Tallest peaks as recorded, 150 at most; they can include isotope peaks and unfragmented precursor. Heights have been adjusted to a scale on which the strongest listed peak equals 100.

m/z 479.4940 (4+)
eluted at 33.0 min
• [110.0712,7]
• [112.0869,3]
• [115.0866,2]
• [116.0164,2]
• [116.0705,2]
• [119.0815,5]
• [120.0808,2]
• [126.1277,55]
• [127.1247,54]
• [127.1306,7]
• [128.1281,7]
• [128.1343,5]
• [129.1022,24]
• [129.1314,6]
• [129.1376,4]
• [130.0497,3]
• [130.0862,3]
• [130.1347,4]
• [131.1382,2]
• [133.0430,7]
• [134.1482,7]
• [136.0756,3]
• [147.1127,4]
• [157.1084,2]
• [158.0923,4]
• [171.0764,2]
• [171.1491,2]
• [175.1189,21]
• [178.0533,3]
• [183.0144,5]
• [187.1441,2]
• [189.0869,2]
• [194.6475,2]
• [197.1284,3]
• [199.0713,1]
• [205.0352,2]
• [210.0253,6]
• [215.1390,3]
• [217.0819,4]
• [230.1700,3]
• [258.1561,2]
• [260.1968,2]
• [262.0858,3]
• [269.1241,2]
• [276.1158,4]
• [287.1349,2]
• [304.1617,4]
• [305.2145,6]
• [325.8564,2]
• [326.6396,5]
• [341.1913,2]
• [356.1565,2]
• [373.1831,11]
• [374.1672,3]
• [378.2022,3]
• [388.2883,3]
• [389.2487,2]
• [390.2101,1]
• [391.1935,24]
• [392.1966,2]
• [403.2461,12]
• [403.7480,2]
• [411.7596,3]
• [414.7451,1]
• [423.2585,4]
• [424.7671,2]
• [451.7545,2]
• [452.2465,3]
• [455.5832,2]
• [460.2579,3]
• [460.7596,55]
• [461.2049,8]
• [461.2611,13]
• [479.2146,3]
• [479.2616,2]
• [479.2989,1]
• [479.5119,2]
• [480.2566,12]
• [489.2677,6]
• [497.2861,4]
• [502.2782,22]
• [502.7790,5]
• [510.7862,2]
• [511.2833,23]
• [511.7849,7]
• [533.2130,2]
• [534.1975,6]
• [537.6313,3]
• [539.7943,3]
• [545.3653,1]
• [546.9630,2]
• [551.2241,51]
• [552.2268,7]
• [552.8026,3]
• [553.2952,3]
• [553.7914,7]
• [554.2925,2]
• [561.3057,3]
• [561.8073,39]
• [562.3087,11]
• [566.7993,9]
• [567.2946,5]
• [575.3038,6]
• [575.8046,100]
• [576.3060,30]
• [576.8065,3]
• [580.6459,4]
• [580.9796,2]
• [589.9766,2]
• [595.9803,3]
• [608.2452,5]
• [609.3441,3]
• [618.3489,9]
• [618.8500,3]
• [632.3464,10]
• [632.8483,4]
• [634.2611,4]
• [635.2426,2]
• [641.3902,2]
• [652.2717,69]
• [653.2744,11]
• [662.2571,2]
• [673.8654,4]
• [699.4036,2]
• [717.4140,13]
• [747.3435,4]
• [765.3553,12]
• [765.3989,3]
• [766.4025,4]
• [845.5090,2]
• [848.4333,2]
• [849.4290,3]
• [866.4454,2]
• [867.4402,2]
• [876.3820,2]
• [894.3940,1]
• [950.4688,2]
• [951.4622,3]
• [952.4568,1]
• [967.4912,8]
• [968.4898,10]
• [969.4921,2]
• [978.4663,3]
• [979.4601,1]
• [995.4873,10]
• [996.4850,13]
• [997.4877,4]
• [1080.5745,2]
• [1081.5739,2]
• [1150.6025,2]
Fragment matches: 175.1189 y1 +R; 304.1617 y2 +E; 391.1935 y3 +S; 551.2241 y4 +C[Carbamidomethyl]; 276.1158 y4^2; 652.2717 y5 +T; 326.6396 y5^2; 765.3553 y6 +I; 894.3940 y7 +E; 258.1561 b2 +RT; 373.1831 b3 +D; 403.2461 b4^2 +K[TMTpro]; 460.7596 b5^2 +D; 511.2833 b6^2 +T; 341.1913 b6^3; 1150.6025 b7 +E; 575.8046 b7^2; 632.3464 b8^2 +I; 455.5832 b9^3 +T; 157.1084 y1-H2O; 158.0923 y1-NH3; 287.1349 y2-NH3; 374.1672 y3-NH3; 533.2130 y4-H2O; 534.1975 y4-NH3; 634.2611 y5-H2O; 635.2426 y5-NH3; 747.3435 y6-H2O; 876.3820 y7-H2O; 356.1565 b3-NH3; 451.7545 b5-H2O^2; 452.2465 b5-NH3^2; 502.2782 b6-H2O^2; 566.7993 b7-H2O^2; 673.8654 b9-H2O^2; 187.1441 IT-CO internal; 189.0869 TD-CO internal; 197.1284 IT-H2O internal; 199.0713 TD-H2O internal; 215.1390 IT internal; 217.0819 TD internal; 262.0858 TC[Carbamidomethyl] internal; 112.0869 imm(R-NH3); 133.0430 imm(C(cam)); 305.2145 cleaved tag; 126.1277 reporter; 127.1247 reporter; 127.1306 reporter; 128.1281 reporter; 128.1343 reporter; 129.1314 reporter; 129.1376 reporter; 130.1347 reporter; 131.1382 reporter; 134.1482 reporter; 392.1966 y3 isotope; 403.7480 b4^2 isotope; 461.2611 b5^2 isotope; 502.7790 b6-H2O^2 isotope; 511.7849 b6^2 isotope; 552.2268 y4 isotope; 576.3060 b7^2 isotope; 576.8065 b7^2 2nd isotope; 632.8483 b8^2 isotope; 653.2744 y5 isotope
Peptide call: RTDK[TMTpro]DTEITC[Carbamidomethyl]SER
Chance of being right: 99%
Not ruled out: nothing close
PTMs: a TMTpro tag on K4 and carbamidomethylation on C10
Error: +1.6 ppm
Cleavages seen: 11 of 12
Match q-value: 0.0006
From protein: Epithelial cell adhesion molecule (Epcam, Q99JW5)
Protein positions: 126-138
Protein's organism: Mus musculus
Precursor neutral mass: 1913.947 Da
Stretches of unproven order: R1-T2

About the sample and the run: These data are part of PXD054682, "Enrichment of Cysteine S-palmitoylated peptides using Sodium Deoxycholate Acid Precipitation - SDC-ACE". The study covers Acyrthosiphon pisum and Mus musculus. Recorded for this sample: material: tissue membrane protein fraction (pooled TMT mix of six tissues); tmt channels: kidney, heart, brain, liver, brown adipose tissue, white adipose tissue (2 replicates each), tissue mixture; extract: SDC-ACE enriched de-palmitoylated peptides; method: TMTpro labelling, high pH RP fractionation, Orbitrap Exploris 480, HCD; fraction: high pH fraction 04. The enzyme used for digestion was trypsin. The technique used to fragment the peptides was HCD.